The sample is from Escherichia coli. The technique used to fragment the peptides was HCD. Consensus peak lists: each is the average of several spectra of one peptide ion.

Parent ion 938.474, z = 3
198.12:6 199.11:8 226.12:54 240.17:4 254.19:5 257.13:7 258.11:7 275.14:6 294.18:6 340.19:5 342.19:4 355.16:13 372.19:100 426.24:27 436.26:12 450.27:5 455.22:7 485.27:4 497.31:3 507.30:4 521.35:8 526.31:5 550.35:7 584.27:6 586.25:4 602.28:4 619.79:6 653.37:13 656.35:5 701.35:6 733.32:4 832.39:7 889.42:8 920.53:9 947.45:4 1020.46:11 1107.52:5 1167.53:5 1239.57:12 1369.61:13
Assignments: PQ-28 internal 198.12 | PT internal 199.11 | PQ internal 226.12 | y2-18 257.13 | y2-17 258.11 | y2 275.14 | PLE internal 340.19 | b3 342.19 | y3-17 355.16 | y3 372.19 | PTLN internal 426.24 | PAVPA internal 436.26 | PLED internal 455.22 | y4 485.27 | PAIPQ internal 507.30 | b5 586.25 | PLEDF internal 602.28 | y6 653.37 | PLEDFV internal 701.35 | b6 733.32 | b7 832.39 | b8 889.42 | y9 920.53 | b9 1020.46 | b10 1167.53 | b12 1369.61
Best hit: MPLEDFVGMFAMPTLNVPAVPAIPQQ, 99%
Theoretical neutral mass: 2812.4002 Da; Matched intensity: 81%; Bonds covered: 13 of 25